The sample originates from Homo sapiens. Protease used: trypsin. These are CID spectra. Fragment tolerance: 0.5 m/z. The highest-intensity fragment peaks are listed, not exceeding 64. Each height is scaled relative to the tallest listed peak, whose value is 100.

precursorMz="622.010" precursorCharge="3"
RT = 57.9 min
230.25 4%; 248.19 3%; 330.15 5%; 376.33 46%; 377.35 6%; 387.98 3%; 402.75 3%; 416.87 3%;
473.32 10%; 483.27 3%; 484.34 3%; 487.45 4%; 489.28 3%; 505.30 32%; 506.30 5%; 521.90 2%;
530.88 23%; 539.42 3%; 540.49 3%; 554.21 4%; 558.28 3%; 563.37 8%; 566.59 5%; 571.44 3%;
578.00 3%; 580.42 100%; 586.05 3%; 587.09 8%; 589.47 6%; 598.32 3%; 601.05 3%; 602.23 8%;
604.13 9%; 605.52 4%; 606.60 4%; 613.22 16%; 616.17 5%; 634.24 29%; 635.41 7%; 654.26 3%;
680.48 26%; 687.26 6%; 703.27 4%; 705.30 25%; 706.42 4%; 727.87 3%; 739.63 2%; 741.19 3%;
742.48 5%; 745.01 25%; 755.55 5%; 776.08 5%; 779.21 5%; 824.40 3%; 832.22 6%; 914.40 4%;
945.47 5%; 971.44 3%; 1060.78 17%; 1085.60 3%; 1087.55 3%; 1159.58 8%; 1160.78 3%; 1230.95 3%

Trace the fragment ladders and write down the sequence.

The precursor m/z of 622.010 at charge 3+ translates to a neutral mass of 1863.008 Da.

y ladder, read from the C-terminal end, beginning with water plus a proton (19.018):
y1 376.33: +357.31 = K(+229.16)
y2 505.30: +128.97 = E
y3 634.24: +128.94 = E
y4 705.30: +71.06 = A
Gap between the last y ion and the whole peptide (MH+): 1158.72 = a gap, not read here

b ions: N-terminus first, starting mass one proton (1.007):
b2 489.28: +488.27 = a gap consistent with C(+57.02) + V, or M + Q, after taking off the terminal +229.16
b3 602.23: +112.95 = L/I
b4 703.27: +101.04 = T
b6 945.47: +242.20 = a gap consistent with E + L/I, or N + Q
b7 1060.78: +115.31 = D
b8 1159.58: +98.80 = V

These singly charged ions give only part of the sequence: <488.27>LT<242.20>DVAEEK(+229.16). I and L are not distinguished.

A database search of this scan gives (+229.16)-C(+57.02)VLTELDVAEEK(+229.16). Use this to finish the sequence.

488.27 = (+229.16)-C(+57.02)V (calculated 488.262)
242.20 = EL (calculated 242.127)
The whole peptide comes to 1863.007 Da, against 1863.008 measured.

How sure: high
Peak annotations: 376.33 = y1, 377.35 = y1 isotope, 473.32 = b6++, 489.28 = b2, 505.30 = y2, 506.30 = y2 isotope, 530.88 = b7++, 580.42 = b8++, 602.23 = b3, 634.24 = y3, 635.41 = y3 isotope, 680.48 = b10++, 703.27 = b4, 705.30 = y4, 706.42 = y4 isotope, 745.01 = b11++, 945.47 = b6, 1060.78 = b7, 1159.58 = b8, 1160.78 = b8 isotope